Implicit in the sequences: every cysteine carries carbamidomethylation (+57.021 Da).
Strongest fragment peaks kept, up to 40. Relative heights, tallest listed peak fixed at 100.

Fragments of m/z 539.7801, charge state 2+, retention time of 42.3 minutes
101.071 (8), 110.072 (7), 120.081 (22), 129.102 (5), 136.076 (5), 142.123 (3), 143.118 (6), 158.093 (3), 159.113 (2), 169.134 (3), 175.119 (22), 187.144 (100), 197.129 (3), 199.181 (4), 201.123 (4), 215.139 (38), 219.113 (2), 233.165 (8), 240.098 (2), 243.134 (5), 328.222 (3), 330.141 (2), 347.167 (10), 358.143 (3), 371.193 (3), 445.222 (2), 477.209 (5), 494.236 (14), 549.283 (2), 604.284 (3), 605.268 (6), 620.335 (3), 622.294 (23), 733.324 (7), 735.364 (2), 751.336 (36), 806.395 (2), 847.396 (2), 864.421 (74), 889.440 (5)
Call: TLLEQFGDR 99%
Modified residues: none
Elemental formula: C47H75N13O16
Precursor error: +0.2 ppm
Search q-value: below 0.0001
Explained peaks: 101.07 is Imm-Q, 120.08 is Imm-F, 158.09 is y1-NH3+, 175.12 is y1+, 187.14 is a2+, 197.13 is b2-H2O+, 215.14 is b2+, 243.13 is int LE, 328.22 is b3+, 330.14 is y3-NH3+, 347.17 is y3+, 371.19 is int LEQ, 477.21 is y4-NH3+, 494.24 is y4+, 604.28 is y5-H2O+, 605.27 is y5-NH3+, 622.29 is y5+, 733.32 is y6-H2O+, 751.34 is y6+, 847.40 is y7-NH3+, 864.42 is y7+

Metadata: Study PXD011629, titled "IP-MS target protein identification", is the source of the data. Sample conditions: material: SDS-PAGE gel band of immunoprecipitate; treatment: immunoprecipitation with monoclonal antibody; extract: antibody pull-down, in-gel digest. Enzyme used for proteolysis: trypsin. Fragmentation: HCD.